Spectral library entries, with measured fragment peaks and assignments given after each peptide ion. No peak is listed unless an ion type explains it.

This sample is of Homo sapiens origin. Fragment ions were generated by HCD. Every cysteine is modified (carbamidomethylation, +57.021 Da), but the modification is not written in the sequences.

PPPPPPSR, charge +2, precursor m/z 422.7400
167.118	16	a2
175.119	6	y1
195.114	31	b2
228.634	9	y4++
277.159	43	y5++
325.686	74	y6++
359.206	9	y3
374.212	79	y7++
439.227	3	y4-NH3
456.258	38	y4
553.311	61	y5
632.352	2	y6-H2O
633.334	3	y6-NH3
650.364	100	y6
747.419	20	y7
Match probability: 99%